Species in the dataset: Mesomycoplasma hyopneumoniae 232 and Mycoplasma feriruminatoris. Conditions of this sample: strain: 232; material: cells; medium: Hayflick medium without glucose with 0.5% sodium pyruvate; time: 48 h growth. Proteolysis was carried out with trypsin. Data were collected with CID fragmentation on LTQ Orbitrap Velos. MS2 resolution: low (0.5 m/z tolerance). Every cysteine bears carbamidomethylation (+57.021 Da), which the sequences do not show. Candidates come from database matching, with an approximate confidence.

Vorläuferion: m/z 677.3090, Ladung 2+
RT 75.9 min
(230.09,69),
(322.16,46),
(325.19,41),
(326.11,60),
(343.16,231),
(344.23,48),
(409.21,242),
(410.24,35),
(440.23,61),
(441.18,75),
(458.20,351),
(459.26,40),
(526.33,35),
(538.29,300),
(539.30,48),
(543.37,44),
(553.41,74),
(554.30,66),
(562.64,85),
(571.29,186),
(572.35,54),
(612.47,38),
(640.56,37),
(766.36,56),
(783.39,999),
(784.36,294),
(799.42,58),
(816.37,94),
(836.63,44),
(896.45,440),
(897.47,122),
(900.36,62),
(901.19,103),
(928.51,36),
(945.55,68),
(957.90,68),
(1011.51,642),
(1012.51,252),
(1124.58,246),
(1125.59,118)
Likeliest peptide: NDLDINMESFR
Match confidence: very strong, 99%
Modified residues: none; Precursor error: +0.3 ppm; Cleavages seen: 7 of 10; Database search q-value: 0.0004
Identified fragments:
230.09: b2
322.16: y2
325.19: b3-H2O
326.11: b3-NH3
343.16: b3
409.21: y3
410.24: y3 iso1
440.23: b4-H2O
441.18: b4-NH3
458.20: b4
459.26: b4 iso1
538.29: y4
539.30: y4 iso1
543.37: a5
553.41: b5-H2O
562.64: y9++
571.29: b5
572.35: b5 iso1
766.36: y6-NH3
783.39: y6
784.36: y6 iso1
799.42: b7-NH3
816.37: b7
896.45: y7
897.47: y7 iso1
928.51: b8-NH3
945.55: b8
1011.51: y8
1012.51: y8 iso1
1124.58: y9
1125.59: y9 iso1